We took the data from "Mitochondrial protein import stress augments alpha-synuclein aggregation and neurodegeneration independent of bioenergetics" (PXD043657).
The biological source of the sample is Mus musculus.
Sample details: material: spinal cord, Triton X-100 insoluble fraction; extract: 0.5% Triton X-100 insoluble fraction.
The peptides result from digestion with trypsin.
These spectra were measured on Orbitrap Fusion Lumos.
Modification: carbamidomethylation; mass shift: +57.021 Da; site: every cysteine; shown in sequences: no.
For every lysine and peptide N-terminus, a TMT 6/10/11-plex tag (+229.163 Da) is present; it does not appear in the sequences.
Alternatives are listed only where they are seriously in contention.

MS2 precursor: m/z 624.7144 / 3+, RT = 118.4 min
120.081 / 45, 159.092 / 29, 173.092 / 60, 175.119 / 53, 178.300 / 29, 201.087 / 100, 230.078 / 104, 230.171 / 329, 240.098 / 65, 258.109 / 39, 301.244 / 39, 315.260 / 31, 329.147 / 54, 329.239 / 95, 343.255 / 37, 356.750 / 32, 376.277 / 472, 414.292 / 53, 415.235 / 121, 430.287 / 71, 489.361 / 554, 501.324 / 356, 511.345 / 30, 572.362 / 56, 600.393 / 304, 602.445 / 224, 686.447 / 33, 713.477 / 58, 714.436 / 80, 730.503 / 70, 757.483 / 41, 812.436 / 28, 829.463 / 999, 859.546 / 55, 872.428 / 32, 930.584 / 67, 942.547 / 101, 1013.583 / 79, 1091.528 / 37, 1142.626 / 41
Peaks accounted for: 376.277 is y1 | 489.361 is y2 | 602.445 is y3 | 730.503 is y4 | 859.546 is y5 | 930.584 is y6 | 329.239 is b1 | 430.287 is b2 | 501.324 is b3 | 600.393 is b4 | 714.436 is b5 | 829.463 is b6 | 942.547 is b7 | 1013.583 is b8 | 1142.626 is b9 | 713.477 is y4-NH3 | 812.436 is b6-NH3 | 301.244 is a1 | 173.092 is int TA | 201.087 is int AE | 230.078 is int ND | 240.098 is int EQ-H2O | 258.109 is int EQ | 329.147 is int VND | 230.171 is cleaved tag
Shortlist:
#1 VTAVNDIAEQLLK	near certain, 99%
Modified residues: only the fixed ones | Molecular formula: C78[13C]8H148N18[15N]2O25 | Calculated monoisotopic mass: 1871.1134 Da | Precursor mass error: +4.3 ppm | Share of listed intensity explained: 87% | Cleavages seen: 12 of 12 | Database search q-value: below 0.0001 | Protein's organism: Mus musculus